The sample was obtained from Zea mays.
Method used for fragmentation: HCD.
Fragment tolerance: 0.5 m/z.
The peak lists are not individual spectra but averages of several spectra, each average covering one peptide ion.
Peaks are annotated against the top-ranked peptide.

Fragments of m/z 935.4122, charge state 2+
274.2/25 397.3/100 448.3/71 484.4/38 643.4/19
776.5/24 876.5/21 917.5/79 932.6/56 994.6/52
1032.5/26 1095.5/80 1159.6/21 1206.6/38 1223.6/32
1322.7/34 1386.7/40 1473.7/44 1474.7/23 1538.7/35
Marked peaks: {"y4": 448.3, "y9": 994.6, "y10": 1095.5, "y11": 1223.6, "y12": 1386.7, "y13": 1473.7, "b4": 397.3, "b5": 484.4, "b8": 876.5, "y11-NH3": 1206.6, "y13 isotope": 1474.7}
Top candidate: PAVESYQTANM[+15.9949]DVDGEK [highly likely]
Mods: oxidation on M11
Elemental formula: C77H120N20O32S
Cleavages seen: 6 of 16
Residues the ladder does not order: P1-E4, A9-V13, D14-K17